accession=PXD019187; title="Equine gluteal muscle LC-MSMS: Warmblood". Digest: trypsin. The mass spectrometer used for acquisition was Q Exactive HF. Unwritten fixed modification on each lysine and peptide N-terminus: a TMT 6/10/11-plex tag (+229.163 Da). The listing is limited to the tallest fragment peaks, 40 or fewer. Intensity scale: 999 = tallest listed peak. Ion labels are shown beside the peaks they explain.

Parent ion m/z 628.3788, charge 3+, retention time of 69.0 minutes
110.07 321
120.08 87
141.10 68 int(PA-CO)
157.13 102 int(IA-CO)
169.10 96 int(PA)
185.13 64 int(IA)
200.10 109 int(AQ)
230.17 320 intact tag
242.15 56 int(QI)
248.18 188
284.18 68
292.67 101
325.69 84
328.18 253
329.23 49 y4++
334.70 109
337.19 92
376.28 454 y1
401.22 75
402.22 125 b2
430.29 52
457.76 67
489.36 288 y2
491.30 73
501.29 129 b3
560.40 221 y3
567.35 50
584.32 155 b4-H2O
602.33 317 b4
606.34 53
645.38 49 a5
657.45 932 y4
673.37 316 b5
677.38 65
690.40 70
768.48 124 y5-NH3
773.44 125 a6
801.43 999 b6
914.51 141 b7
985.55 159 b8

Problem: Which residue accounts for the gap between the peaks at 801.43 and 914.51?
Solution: Spacing 113.08 -> leucine or isoleucine (L/I), residue mass 113.08.

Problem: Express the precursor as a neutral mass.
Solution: Neutral mass = 3 × (m/z − 1.00728) = 1882.115 Da.

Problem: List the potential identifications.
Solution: GDVTAQIALQPALK (0.99)